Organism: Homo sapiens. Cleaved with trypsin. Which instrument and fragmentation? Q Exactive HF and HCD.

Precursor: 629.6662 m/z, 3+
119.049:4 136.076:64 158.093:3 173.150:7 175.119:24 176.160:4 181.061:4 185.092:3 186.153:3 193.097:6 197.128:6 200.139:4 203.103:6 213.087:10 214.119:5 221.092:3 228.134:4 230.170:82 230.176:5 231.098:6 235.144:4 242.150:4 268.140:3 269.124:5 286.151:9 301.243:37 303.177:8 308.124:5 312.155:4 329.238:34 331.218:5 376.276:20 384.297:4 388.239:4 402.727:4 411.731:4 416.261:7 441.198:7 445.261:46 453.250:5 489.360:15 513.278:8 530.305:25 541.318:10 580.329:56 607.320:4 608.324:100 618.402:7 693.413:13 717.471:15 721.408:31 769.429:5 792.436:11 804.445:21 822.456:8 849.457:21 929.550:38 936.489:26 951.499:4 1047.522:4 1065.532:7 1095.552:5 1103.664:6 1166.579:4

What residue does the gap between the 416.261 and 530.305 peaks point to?
Observed 114.044, residue mass 114.043, matched to asparagine (N).

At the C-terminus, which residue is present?
Arginine, symbol R.

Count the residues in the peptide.
It contains 15 residues.

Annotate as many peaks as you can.
imm. Y (136.076) | y1-NH3 (158.093) | y1 (175.119) | internal-GY-CO (193.097) | internal-NL-CO (200.139) | internal-TE-CO (203.103) | internal-TE-H2O (213.087) | internal-VN (214.119) | internal-GY (221.092) | internal-NL (228.134) | tag ion (230.170) | internal-TE (231.098) | internal-LQ (242.150) | y2-NH3 (286.151) | y2 (303.177) | internal-SGY (308.124) | b1 (331.218) | b2 (388.239) | y3 (416.261) | b3 (445.261) | y4-NH3 (513.278) | y4 (530.305) | a4 (580.329) | b4 (608.324) | a5 (693.413) | b5 (721.408) | y6 (792.436) | b6-H2O (804.445) | b6 (822.456) | y7 (849.457) | y8 (936.489) | b7 (951.499) | y9-H2O (1047.522) | y9 (1065.532) | b9 (1095.552) | y10 (1166.579)

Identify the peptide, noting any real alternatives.
[TMT6plex]-TGGYLTESGYVNLQR
Probability: 0.99
Likely interfering peptide: [TMT6plex]-VPDVELK[TMT6plex] (2+, m/z 629.40): y1 (376.276) | y2 (489.360) | b3 (541.318) | y3 (618.402) | y4 (717.471) | b5 (769.429) | y6 (929.550)